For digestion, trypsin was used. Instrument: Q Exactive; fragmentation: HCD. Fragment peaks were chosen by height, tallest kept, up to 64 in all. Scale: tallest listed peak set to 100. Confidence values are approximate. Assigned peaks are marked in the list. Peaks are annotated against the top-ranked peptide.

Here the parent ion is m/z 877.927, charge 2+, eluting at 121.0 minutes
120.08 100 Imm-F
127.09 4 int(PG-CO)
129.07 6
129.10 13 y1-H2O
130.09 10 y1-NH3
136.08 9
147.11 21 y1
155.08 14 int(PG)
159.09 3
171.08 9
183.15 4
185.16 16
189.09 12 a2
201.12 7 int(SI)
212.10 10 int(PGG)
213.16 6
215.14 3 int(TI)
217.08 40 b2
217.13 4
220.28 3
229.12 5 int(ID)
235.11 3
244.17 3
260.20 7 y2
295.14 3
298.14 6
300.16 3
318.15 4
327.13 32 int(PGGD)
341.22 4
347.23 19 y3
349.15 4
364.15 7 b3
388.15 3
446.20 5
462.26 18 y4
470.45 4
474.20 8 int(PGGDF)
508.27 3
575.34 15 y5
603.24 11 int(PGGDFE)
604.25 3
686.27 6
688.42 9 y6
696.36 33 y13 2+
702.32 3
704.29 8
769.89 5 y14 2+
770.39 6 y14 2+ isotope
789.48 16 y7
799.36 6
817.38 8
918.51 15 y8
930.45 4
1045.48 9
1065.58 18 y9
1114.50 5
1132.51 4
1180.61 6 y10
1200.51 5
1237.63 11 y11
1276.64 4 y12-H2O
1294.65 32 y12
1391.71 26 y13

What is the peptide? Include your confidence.
  TDFPGGDFETIIDSIK: 99%

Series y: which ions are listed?
y1, y2, y3, y4, y5, y6, y7, y8, y9, y10, y11, y12, y13 and y14.

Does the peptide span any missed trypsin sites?
No missed cleavages.

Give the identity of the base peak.
At m/z 120.08 the ion is Imm-F, which denotes the immonium ion of phenylalanine.